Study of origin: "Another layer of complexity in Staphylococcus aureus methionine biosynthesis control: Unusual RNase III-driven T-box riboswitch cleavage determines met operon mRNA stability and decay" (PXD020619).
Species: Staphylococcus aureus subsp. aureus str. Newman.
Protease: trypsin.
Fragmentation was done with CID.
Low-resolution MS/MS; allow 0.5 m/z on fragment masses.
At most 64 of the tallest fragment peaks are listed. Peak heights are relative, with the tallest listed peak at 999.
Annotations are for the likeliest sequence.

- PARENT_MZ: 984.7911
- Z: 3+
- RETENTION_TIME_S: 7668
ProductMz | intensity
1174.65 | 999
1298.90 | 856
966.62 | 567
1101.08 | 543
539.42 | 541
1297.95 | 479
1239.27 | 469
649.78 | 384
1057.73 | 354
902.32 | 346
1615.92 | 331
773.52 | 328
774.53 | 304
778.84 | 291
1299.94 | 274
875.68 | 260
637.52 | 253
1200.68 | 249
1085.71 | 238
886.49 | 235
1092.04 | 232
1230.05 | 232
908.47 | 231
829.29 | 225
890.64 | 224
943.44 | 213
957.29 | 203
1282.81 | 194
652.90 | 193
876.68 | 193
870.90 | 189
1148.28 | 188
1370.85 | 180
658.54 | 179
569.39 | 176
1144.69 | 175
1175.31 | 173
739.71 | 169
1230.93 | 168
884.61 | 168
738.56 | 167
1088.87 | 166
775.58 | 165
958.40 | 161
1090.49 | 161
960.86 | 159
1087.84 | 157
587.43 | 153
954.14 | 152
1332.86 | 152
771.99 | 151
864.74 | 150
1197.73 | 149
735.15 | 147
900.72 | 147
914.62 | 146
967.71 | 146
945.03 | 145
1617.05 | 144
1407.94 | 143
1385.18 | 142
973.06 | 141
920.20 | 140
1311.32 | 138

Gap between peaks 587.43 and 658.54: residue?
The peaks are 71.11 apart, matching alanine (A) with residue mass 71.04.

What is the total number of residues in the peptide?
Number of residues: 27.

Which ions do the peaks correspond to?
{"587.43": "y5", "658.54": "y6", "886.49": "y8", "829.29": "y14(2+)", "900.72": "y16(2+)", "957.29": "y17(2+)", "1057.73": "y19(2+)", "1101.08": "y20(2+)", "1174.65": "y21(2+)", "1239.27": "y22(2+)", "1282.81": "y23(2+)", "1311.32": "y24(2+)", "1090.49": "b20(2+)", "1148.28": "b21(2+)", "569.39": "y5-18", "773.52": "y7 or b15(2+)", "908.47": "y25(3+) or b9-18"}

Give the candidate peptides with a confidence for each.
ETTGSEFSSNLAAHIDQYDIDAMTGIR[Label:13C(6)15N(4)]
Estimated confidence: 0.99

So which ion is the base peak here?
The signal at m/z 1174.65 corresponds to y21(2+), namely the last 21 residues (FSSNLAAHIDQYDIDAMTGIR), charge 2+.

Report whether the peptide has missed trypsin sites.
Missed sites: 0.

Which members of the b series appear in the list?
b20 and b21.